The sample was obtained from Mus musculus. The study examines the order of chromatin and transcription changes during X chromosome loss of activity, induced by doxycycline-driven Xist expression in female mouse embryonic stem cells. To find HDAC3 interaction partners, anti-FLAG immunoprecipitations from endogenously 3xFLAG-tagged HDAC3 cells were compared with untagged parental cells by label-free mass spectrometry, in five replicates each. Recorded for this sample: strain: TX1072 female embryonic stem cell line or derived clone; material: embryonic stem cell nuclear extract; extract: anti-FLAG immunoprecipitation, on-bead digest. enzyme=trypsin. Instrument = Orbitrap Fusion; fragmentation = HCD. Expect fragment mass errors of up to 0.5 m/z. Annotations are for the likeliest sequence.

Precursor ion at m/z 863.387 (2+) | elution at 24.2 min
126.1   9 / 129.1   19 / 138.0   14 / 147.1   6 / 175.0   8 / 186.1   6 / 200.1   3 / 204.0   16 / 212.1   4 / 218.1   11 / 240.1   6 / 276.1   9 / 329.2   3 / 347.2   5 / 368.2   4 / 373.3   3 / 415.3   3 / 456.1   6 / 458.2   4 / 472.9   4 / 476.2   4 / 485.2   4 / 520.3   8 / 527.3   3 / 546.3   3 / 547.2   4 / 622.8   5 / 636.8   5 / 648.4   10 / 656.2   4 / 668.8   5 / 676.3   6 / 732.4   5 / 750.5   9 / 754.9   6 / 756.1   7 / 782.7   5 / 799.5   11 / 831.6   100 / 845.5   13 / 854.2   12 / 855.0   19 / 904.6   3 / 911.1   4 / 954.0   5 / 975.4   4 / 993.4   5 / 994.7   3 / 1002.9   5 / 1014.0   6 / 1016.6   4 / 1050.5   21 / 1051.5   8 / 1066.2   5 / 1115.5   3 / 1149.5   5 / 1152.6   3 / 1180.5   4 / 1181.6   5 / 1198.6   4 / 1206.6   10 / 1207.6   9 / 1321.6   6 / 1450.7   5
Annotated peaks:
| m/z | ion |
|---|---|
| 147.1 | y1 +K |
| 218.1 | y2 +A |
| 347.2 | y3 +E |
| 476.2 | y4 +E |
| 547.2 | y5 +A |
| 648.4 | y6 +T |
| 993.4 | y9 +CLE |
| 1050.5 | y10 +G |
| 1149.5 | y11 +V |
| 1206.6 | y12 +G |
| 1321.6 | y13 +D |
| 1450.7 | y14 +E |
| 799.5 | y15^2 +M(ox) |
| 276.1 | b2 +KM(ox) |
| 520.3 | b4 +ED |
| 676.3 | b6 +GV |
| 129.1 | y1-H2O |
| 200.1 | y2-H2O |
| 329.2 | y3-H2O |
| 458.2 | y4-H2O |
| 975.4 | y9-H2O |
| 854.2 | parent-H2O^2 |
| 1051.5 | y10 iso1 |
| 1207.6 | y12 iso1 |
Match: KM(ox)EDGVGCLETAEEAK [0.99]
Elemental formula: C69H116N18O29S2
Calculated monoisotopic mass: 1724.7597 Da
Share of listed intensity explained: 36%
Bonds covered: 13 of 15
Species: Mus musculus
Neutral mass: 1724.759 Da